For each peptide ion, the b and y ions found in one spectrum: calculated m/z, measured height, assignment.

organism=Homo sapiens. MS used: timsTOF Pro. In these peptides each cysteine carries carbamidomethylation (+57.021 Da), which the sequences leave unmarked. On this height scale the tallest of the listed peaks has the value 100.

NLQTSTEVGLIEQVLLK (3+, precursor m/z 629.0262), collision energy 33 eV
mz = 228.134 y = 21 ion = b(2)
mz = 260.197 y = 48 ion = y(2)
mz = 356.193 y = 36 ion = b(3)
mz = 373.281 y = 74 ion = y(3)
mz = 421.771 y = 8 ion = y(7)^2
mz = 457.241 y = 62 ion = b(4)
mz = 472.349 y = 48 ion = y(4)
mz = 478.313 y = 70 ion = y(8)^2
mz = 600.408 y = 78 ion = y(5)
mz = 645.320 y = 61 ion = b(6)
mz = 729.451 y = 82 ion = y(6)
mz = 774.363 y = 58 ion = b(7)
mz = 842.535 y = 100 ion = y(7)
mz = 930.453 y = 47 ion = b(9)
mz = 955.619 y = 27 ion = y(8)
mz = 1012.640 y = 33 ion = y(9)
mz = 1240.751 y = 47 ion = y(11)

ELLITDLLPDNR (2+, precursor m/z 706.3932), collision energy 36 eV
mz = 243.134 y = 34 ion = b(2)
mz = 289.162 y = 28 ion = y(2)
mz = 356.218 y = 43 ion = b(3)
mz = 404.189 y = 14 ion = y(3)
mz = 469.302 y = 22 ion = b(4)
mz = 501.242 y = 100 ion = y(4)
mz = 570.350 y = 12 ion = b(5)
mz = 614.326 y = 31 ion = y(5)
mz = 685.377 y = 13 ion = b(6)
mz = 727.410 y = 35 ion = y(6)
mz = 798.461 y = 17 ion = b(7)
mz = 842.437 y = 34 ion = y(7)
mz = 911.545 y = 3 ion = b(8)
mz = 943.484 y = 47 ion = y(8)
mz = 1056.568 y = 22 ion = y(9)
mz = 1169.652 y = 14 ion = y(10)

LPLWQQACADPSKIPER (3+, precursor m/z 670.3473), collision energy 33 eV
mz = 211.144 y = 43 ion = b(2)
mz = 324.228 y = 17 ion = b(3)
mz = 401.214 y = 55 ion = y(3)
mz = 413.743 y = 100 ion = y(7)^2
mz = 471.256 y = 16 ion = y(8)^2
mz = 506.775 y = 19 ion = y(9)^2
mz = 510.307 y = 22 ion = b(4)
mz = 514.298 y = 24 ion = y(4)
mz = 586.790 y = 20 ion = y(10)^2
mz = 622.309 y = 33 ion = y(11)^2
mz = 638.366 y = 15 ion = b(5)
mz = 642.393 y = 26 ion = y(5)
mz = 686.338 y = 45 ion = y(12)^2
mz = 729.425 y = 13 ion = y(6)
mz = 748.372 y = 4 ion = b(13)^2
mz = 750.367 y = 40 ion = y(13)^2
mz = 766.425 y = 21 ion = b(6)
mz = 804.914 y = 23 ion = b(14)^2
mz = 826.478 y = 63 ion = y(7)
mz = 837.462 y = 19 ion = b(7)
mz = 843.407 y = 47 ion = y(14)^2
mz = 899.949 y = 18 ion = y(15)^2
mz = 941.505 y = 21 ion = y(8)
mz = 948.475 y = 30 ion = y(16)^2
mz = 997.492 y = 17 ion = b(8)
mz = 1012.542 y = 22 ion = y(9)
mz = 1172.573 y = 7 ion = y(10)
mz = 1183.556 y = 7 ion = b(10)
mz = 1243.610 y = 9 ion = y(11)
mz = 1367.641 y = 17 ion = b(12)
mz = 1371.669 y = 14 ion = y(12)
mz = 1495.736 y = 9 ion = b(13)

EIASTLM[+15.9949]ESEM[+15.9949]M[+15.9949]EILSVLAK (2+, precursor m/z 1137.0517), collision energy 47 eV
mz = 218.150 y = 35 ion = y(2)
mz = 314.171 y = 37 ion = b(3)
mz = 331.234 y = 100 ion = y(3)
mz = 401.203 y = 38 ion = b(4)
mz = 430.302 y = 19 ion = y(4)
mz = 502.251 y = 41 ion = b(5)
mz = 517.334 y = 54 ion = y(5)
mz = 615.335 y = 56 ion = b(6)
mz = 630.419 y = 59 ion = y(6)
mz = 762.370 y = 40 ion = b(7)
mz = 891.413 y = 35 ion = b(8)
mz = 978.445 y = 40 ion = b(9)
mz = 1107.487 y = 15 ion = b(10)
mz = 1166.616 y = 8 ion = y(10)
mz = 1295.659 y = 28 ion = y(11)
mz = 1382.691 y = 8 ion = y(12)

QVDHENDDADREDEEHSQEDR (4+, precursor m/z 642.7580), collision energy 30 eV
mz = 290.146 y = 68 ion = y(2)
mz = 386.173 y = 100 ion = y(6)^2
mz = 450.694 y = 56 ion = y(7)^2
mz = 480.220 y = 32 ion = b(4)
mz = 515.215 y = 77 ion = y(8)^2
mz = 547.247 y = 60 ion = y(4)
mz = 572.729 y = 40 ion = y(9)^2
mz = 634.279 y = 64 ion = y(5)
mz = 715.301 y = 39 ion = y(11)^2
mz = 834.822 y = 52 ion = b(14)^2
mz = 838.333 y = 35 ion = b(7)
mz = 865.846 y = 25 ion = y(14)^2
mz = 899.343 y = 30 ion = b(15)^2
mz = 980.381 y = 37 ion = y(16)^2
mz = 1044.902 y = 93 ion = y(17)^2

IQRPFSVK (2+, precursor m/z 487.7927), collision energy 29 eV
mz = 242.150 y = 15 ion = b(2)
mz = 246.181 y = 2 ion = y(2)
mz = 333.213 y = 11 ion = y(3)
mz = 398.251 y = 38 ion = b(3)
mz = 480.282 y = 14 ion = y(4)
mz = 495.304 y = 5 ion = b(4)
mz = 577.334 y = 25 ion = y(5)
mz = 642.372 y = 37 ion = b(5)
mz = 729.404 y = 100 ion = b(6)
mz = 733.436 y = 24 ion = y(6)
mz = 828.473 y = 26 ion = b(7)
mz = 861.494 y = 40 ion = y(7)

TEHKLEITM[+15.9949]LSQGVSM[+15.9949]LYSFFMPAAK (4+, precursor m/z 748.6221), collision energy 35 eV
mz = 218.150 y = 47 ion = y(2)
mz = 231.098 y = 67 ion = b(2)
mz = 289.187 y = 57 ion = y(3)
mz = 368.156 y = 42 ion = b(3)
mz = 386.240 y = 100 ion = y(4)
mz = 406.212 y = 49 ion = y(7)^2
mz = 449.728 y = 28 ion = y(8)^2
mz = 496.251 y = 29 ion = b(4)
mz = 517.280 y = 72 ion = y(5)
mz = 531.260 y = 47 ion = y(9)^2
mz = 550.276 y = 40 ion = b(9)^2
mz = 606.818 y = 45 ion = b(10)^2
mz = 609.336 y = 43 ion = b(5)
mz = 650.334 y = 37 ion = b(11)^2
mz = 661.320 y = 34 ion = y(11)^2
mz = 664.349 y = 47 ion = y(6)
mz = 714.364 y = 19 ion = b(12)^2
mz = 738.378 y = 33 ion = b(6)
mz = 742.874 y = 55 ion = b(13)^2
mz = 792.409 y = 90 ion = b(14)^2
mz = 811.417 y = 38 ion = y(7)
mz = 835.925 y = 33 ion = b(15)^2
mz = 851.462 y = 31 ion = b(7)
mz = 890.426 y = 51 ion = y(16)^2
mz = 898.449 y = 49 ion = y(8)
mz = 909.442 y = 44 ion = b(16)^2
mz = 952.510 y = 14 ion = b(8)
mz = 965.984 y = 30 ion = b(17)^2
mz = 1047.516 y = 21 ion = b(18)^2
mz = 1061.512 y = 26 ion = y(9)
mz = 1099.545 y = 10 ion = b(9)
mz = 1174.597 y = 15 ion = y(10)
mz = 1212.629 y = 48 ion = b(10)
mz = 1299.661 y = 22 ion = b(11)

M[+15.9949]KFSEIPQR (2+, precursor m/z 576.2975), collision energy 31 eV
mz = 276.138 y = 74 ion = b(2)
mz = 400.230 y = 64 ion = y(3)
mz = 513.314 y = 29 ion = y(4)
mz = 639.281 y = 100 ion = b(5)
mz = 642.357 y = 43 ion = y(5)
mz = 729.389 y = 37 ion = y(6)
mz = 876.457 y = 56 ion = y(7)

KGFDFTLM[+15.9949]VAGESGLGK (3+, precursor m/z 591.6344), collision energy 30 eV
mz = 317.218 y = 27 ion = y(3)
mz = 374.240 y = 49 ion = y(4)
mz = 405.213 y = 49 ion = b(7)^2
mz = 409.224 y = 33 ion = y(9)^2
mz = 448.219 y = 26 ion = b(4)
mz = 461.272 y = 76 ion = y(5)
mz = 478.731 y = 33 ion = b(8)^2
mz = 482.742 y = 17 ion = y(10)^2
mz = 528.265 y = 35 ion = b(9)^2
mz = 590.314 y = 14 ion = y(6)
mz = 595.287 y = 26 ion = b(5)
mz = 647.336 y = 48 ion = y(7)
mz = 696.335 y = 53 ion = b(6)
mz = 718.373 y = 93 ion = y(8)
mz = 809.419 y = 100 ion = b(7)
mz = 817.441 y = 39 ion = y(9)
mz = 956.455 y = 83 ion = b(8)
mz = 964.477 y = 24 ion = y(10)
mz = 1077.561 y = 5 ion = y(11)

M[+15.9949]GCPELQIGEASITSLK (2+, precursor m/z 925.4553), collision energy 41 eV
mz = 260.197 y = 25 ion = y(2)
mz = 347.229 y = 13 ion = y(3)
mz = 365.095 y = 100 ion = b(3)
mz = 448.277 y = 54 ion = y(4)
mz = 462.148 y = 32 ion = b(4)
mz = 561.361 y = 33 ion = y(5)
mz = 591.190 y = 83 ion = b(5)
mz = 648.393 y = 31 ion = y(6)
mz = 704.274 y = 73 ion = b(6)
mz = 719.430 y = 21 ion = y(7)
mz = 832.333 y = 45 ion = b(7)
mz = 848.472 y = 24 ion = y(8)
mz = 905.494 y = 52 ion = y(9)
mz = 945.417 y = 55 ion = b(8)
mz = 1002.438 y = 15 ion = b(9)
mz = 1018.578 y = 54 ion = y(10)
mz = 1131.481 y = 27 ion = b(10)
mz = 1146.636 y = 18 ion = y(11)
mz = 1202.518 y = 13 ion = b(11)
mz = 1259.721 y = 26 ion = y(12)
mz = 1485.816 y = 26 ion = y(14)